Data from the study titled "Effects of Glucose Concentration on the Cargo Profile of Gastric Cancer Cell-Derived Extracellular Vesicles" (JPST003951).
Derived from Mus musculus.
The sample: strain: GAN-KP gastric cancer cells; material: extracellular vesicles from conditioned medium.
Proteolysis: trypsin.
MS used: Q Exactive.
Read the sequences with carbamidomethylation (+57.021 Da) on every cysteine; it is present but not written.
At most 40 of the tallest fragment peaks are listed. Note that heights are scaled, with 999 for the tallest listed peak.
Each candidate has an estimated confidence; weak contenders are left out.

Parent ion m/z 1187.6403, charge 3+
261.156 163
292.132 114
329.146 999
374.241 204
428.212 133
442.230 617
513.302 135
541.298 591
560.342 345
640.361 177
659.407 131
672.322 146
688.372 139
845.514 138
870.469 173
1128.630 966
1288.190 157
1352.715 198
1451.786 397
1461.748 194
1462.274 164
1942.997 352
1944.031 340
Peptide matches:
- AEQLVVTFVAGYIAGVFCAIVSHPADSVVSVLNK - 90%
Mods: only the fixed ones
Calculated monoisotopic mass: 3559.8749 Da
Bond coverage: 13 of 33
Organism: Mus musculus
Precursor neutral mass: 3559.899 Da
Fragment assignments:
261.156 163 y2
292.132 114 AGY internal
329.146 999 b3
374.241 204 y3
428.212 133 n/a
442.230 617 b4
513.302 135 a5
541.298 591 b5
560.342 345 y5
640.361 177 b6
659.407 131 y6
672.322 146 n/a
688.372 139 n/a
845.514 138 y8
870.469 173 b8-18
1128.630 966 y11
1288.190 157 n/a
1352.715 198 y13
1451.786 397 y14
1461.748 194 n/a
1462.274 164 n/a
1942.997 352 y18
1944.031 340 n/a